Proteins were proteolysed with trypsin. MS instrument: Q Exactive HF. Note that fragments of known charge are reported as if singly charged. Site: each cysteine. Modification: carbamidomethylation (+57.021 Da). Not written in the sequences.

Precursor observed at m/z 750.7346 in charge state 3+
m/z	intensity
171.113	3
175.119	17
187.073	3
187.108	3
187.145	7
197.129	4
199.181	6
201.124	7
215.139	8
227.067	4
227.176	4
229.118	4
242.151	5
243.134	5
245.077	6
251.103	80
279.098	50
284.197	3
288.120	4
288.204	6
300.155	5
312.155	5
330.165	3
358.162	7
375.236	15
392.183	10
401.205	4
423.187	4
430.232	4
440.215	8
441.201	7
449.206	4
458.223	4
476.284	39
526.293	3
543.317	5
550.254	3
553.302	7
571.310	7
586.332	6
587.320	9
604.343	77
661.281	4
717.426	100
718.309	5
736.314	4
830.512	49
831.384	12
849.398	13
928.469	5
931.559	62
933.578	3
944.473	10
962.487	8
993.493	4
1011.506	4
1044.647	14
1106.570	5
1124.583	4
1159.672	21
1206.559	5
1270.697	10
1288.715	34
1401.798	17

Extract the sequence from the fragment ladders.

In neutral form, the 3+ precursor at m/z 750.7346 has a mass of 2249.182 Da.

The y ladder begins at 19.018 (water plus a proton) and is read from the C-terminus:
y1 175.119: +156.101 = R
y2 288.204: +113.085 = L/I
y3 375.236: +87.032 = S
y4 476.284: +101.048 = T
y5 604.343: +128.059 = Q
y6 717.426: +113.083 = L/I
y7 830.512: +113.086 = L/I
y8 931.559: +101.047 = T
y9 1044.647: +113.088 = L/I
y10 1159.672: +115.025 = D
y11 1288.715: +129.043 = E
y12 1401.798: +113.083 = L/I
From: last y ion; to: whole peptide (MH+); difference: 848.39 = a gap (residues unknown)

b ladder, read from the N-terminal end, beginning with a proton (1.007):
b2 279.098: +278.091 = maybe D + Y, or F + M, or M + M(+15.99); order not shown
b3 392.183: +113.085 = L/I
b4 449.206: +57.023 = G
b5 550.254: +101.048 = T
b? 736.314: +186.060 = maybe W, or A + D, or E + G; order not shown
b? 849.398: +113.084 = L/I
b? 962.487: +113.089 = L/I
b? 1206.559: +244.072 = maybe D + E, or M(+15.99) + P; order not shown

So far the sequence reads <gap 278.091>LGT<gap 186.060>LLEDLTLLQTSLR, with masses in place of the unread parts. Read L as L or I.

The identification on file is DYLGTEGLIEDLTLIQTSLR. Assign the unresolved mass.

The gap of 278.091 is DY, calculated 278.090.
The gap of 186.060 is EG, calculated 186.064.
Calculated mass 2249.179 Da; observed 2249.182 Da.

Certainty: 99%
Fragment ions:
internal LG 171.113
y1+ 175.119
internal EG 187.073
internal LT-CO 187.145
internal LT-H2O 197.129
internal LI-CO 199.181
internal SL 201.124
internal LT 215.139
internal ED-H2O 227.067
internal LI 227.176
internal DL 229.118
internal IQ 242.151
internal IE 243.134
internal ED 245.077
a2+ 251.103
b2+ 279.098
internal GLI 284.197
internal GTE 288.120
y2+ 288.204
internal EGL 300.155
internal DLT-H2O 312.155
internal DLT 330.165
internal IED 358.162
y3+ 375.236
b3+ 392.183
internal LGTE 401.205
internal IQTS 430.232
b4+ 449.206
y4+ 476.284
b5+ 550.254
y5-H2O+ 586.332
y5-NH3+ 587.320
y5+ 604.343
b6-H2O+ 661.281
y6+ 717.426
b7-H2O+ 718.309
b7+ 736.314
y7+ 830.512
b8-H2O+ 831.384
b8+ 849.398
y8+ 931.559
b9-H2O+ 944.473
b9+ 962.487
y9+ 1044.647
y10+ 1159.672
b11+ 1206.559
y11-H2O+ 1270.697
y11+ 1288.715
y12+ 1401.798